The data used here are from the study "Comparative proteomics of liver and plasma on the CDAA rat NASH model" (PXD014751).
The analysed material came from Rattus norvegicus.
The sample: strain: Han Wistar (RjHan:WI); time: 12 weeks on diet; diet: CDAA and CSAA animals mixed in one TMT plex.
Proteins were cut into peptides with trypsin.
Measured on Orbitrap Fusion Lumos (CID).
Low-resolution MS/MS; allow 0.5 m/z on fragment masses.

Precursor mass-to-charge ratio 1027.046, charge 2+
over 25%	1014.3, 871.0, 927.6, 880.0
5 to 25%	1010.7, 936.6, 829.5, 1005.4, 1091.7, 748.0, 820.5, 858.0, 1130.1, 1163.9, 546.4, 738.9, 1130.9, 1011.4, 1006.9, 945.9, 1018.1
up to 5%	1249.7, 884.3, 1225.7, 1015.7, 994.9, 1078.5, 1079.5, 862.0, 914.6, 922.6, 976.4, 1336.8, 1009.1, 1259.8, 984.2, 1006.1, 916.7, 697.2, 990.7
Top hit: [+229.1629]-K[+229.1629]IEFDSASGTYTLY
Probability: 0.99
Mods: a TMT 6/10/11-plex tag on the N-terminus and a TMT 6/10/11-plex tag on K1
Bonds covered: 8 of 13
Protein match: Dolichyl-diphosphooligosaccharide--protein glycosyltransferase subunit 2 (Rpn2, P25235)
Location: 469-482
What each peak is: 871.0: b12-H2O^2+ | 927.6: b13-H2O^2+ | 880.0: b12^2+ | 936.6: b13^2+ | 829.5: b3 | 1091.7: b5 | 748.0: b10^2+ | 820.5: b11-H2O^2+ | 1018.1: precursor-H2O^2+ | 1249.7: b7 | 976.4: b4 | 1336.8: b8